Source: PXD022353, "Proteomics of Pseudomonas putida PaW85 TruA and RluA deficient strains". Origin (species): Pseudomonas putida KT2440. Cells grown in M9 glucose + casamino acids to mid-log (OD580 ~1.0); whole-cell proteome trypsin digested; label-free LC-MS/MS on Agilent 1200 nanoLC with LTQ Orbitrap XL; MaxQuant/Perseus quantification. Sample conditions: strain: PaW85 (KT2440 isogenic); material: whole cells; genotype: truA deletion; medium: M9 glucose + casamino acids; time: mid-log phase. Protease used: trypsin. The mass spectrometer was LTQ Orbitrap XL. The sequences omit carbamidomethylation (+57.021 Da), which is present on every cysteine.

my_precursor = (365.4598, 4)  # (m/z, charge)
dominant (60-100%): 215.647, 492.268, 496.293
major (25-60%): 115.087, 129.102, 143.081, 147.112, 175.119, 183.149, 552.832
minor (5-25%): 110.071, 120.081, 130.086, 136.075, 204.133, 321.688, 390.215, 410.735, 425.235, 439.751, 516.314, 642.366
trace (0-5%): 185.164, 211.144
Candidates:
1. AADPIIVHPDVRR | confident, 99%
Mods: none
Calculated monoisotopic mass: 1457.8103 Da
Mass error: -0.1 ppm
Bonds covered: 8 of 12
Neutral mass: 1457.810 Da
Annotated peaks: 110.07 immonium H; 115.09 a2; 143.08 b2; 175.12 y1; 183.15 internal-PI-CO; 211.14 internal-PI; 215.65 y3^2; 321.69 y5^2; 390.22 y6^2; 439.75 y7^2; 496.29 y8^2; 552.83 y9^2; 642.37 y5